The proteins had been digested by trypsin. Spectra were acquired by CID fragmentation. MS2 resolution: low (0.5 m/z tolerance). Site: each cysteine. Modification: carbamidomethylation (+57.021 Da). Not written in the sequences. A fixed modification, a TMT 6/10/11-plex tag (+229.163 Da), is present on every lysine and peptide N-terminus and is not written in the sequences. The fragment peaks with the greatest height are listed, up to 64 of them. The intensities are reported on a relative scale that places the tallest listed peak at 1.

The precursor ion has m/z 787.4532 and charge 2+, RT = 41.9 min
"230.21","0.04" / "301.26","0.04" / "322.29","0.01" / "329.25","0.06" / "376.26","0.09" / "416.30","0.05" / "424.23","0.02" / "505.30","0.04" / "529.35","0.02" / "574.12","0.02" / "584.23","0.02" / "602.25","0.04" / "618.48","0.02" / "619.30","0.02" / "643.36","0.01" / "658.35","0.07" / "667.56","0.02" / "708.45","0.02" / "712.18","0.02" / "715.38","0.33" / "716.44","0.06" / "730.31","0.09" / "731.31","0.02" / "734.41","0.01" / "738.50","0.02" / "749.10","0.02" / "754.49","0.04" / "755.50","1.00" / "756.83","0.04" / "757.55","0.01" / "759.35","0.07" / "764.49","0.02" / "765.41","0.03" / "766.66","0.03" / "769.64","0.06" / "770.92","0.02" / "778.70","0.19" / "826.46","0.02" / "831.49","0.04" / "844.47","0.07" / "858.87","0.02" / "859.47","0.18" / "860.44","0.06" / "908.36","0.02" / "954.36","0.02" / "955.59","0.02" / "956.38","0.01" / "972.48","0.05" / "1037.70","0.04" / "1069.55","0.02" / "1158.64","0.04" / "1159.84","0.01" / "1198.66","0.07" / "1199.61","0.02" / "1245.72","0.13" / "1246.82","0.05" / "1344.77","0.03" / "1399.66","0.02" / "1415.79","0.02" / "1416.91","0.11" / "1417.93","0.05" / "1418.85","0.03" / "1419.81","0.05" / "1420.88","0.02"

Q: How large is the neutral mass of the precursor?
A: 1572.892 Da, from (m/z − 1.00728) × 2.

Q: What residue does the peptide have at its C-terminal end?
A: The residue is lysine (K).

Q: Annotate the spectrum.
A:
mz,ion
376.26,y(1)
505.30,y(2)
715.38,y(4)
844.47,y(5)
972.48,y(6)
1158.64,y(7)
1245.72,y(8)
329.25,b(1)
416.30,b(2)
602.25,b(3)
730.31,b(4)
859.47,b(5)
1069.55,b(7)
1198.66,b(8)
826.46,y(5)-18
955.59,y(6)-17
584.23,b(3)-18
301.26,a(1)
831.49,a(5)
778.70,prec-18^2
716.44,y(4) isotope
731.31,b(4) isotope
860.44,b(5) isotope
1199.61,b(8) isotope
1246.82,y(8) isotope

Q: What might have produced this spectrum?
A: VSWQEPLEK [99%]

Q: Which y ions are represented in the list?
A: y1, y2, y4, y5, y6, y7 and y8.